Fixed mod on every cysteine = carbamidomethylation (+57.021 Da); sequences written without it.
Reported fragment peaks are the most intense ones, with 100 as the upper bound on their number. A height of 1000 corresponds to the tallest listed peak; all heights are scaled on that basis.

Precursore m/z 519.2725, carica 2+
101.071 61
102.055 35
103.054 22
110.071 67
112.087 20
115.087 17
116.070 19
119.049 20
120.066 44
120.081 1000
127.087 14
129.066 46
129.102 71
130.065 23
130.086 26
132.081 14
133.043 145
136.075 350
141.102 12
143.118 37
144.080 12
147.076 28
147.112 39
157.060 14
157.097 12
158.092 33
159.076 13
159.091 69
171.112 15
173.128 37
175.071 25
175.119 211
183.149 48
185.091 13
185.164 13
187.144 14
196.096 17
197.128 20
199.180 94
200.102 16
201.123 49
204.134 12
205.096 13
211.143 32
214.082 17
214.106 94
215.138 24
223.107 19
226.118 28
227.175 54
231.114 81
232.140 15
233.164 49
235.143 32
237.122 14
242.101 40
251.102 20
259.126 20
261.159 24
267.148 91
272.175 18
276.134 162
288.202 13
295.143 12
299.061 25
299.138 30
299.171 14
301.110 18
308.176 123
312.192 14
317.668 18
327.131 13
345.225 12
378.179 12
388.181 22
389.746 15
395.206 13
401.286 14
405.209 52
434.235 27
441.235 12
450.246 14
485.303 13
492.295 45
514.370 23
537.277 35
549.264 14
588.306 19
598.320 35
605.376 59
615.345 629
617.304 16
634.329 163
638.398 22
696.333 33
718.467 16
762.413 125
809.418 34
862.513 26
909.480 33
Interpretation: GAFFPLTER (almost certain)
Formula: C49H72N12O13; Mass error: -3.6 ppm; Source protein: Phospholipid transfer protein (PLTP, P55058); Position in protein: 236-244; Organism: Homo sapiens; Neutral mass: 1036.530 Da; Stretches of unproven order: G1-A2, P5-L6, T7-E8
Explained peaks:
175.119 y_1
405.209 y_3
615.345 y_5
308.176 y_5^2
762.413 y_6
909.480 y_7
129.066 b_2
276.134 b_3
158.092 y_1-NH3
388.181 y_3-NH3
598.320 y_5-NH3
299.171 y_5-H2O^2
101.071 a_2
183.149 internal-PL-CO
187.144 internal-LT-CO
197.128 internal-LT-H2O
211.143 internal-PL
215.138 internal-LT
267.148 internal-FF-CO
295.143 internal-FF
312.192 internal-PLT
441.235 internal-PLTE
102.055 immonium E
112.087 immonium R-NH3
120.081 immonium F

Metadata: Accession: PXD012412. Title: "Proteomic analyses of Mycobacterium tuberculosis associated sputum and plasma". The study covers Mycobacterium tuberculosis and Homo sapiens. Sample conditions: extract: FASP tryptic digest. The sample was digested using trypsin. Instrument and fragmentation method: Q Exactive, HCD.